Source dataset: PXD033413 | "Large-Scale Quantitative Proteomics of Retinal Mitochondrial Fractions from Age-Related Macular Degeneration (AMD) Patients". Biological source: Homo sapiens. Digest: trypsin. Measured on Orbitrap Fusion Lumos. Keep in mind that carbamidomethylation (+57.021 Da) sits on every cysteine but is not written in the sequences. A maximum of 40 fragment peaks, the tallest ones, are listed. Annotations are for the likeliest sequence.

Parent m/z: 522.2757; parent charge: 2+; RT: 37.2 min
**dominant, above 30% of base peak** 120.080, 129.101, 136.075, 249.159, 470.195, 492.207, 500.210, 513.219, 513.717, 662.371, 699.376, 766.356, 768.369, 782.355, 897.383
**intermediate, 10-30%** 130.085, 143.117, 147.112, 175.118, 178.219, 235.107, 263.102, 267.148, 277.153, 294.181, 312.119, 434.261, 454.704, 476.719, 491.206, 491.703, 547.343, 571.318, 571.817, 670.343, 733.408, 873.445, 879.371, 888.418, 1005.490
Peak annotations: 175.118 y1 +R, 699.376 y7, 873.445 y9 +SS, 143.117 a2
Possible sequences:
1) GLSSPLAGEGR, 90%
Mods: none | Molecular formula: C43H74N14O16 | Mass error: -3.7 ppm | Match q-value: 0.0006 | Protein match: Solute carrier family 45 member 4 (SLC45A4, Q5BKX6) | Position in protein: 729-739 | Species: Homo sapiens | Observed mass: 1042.537 Da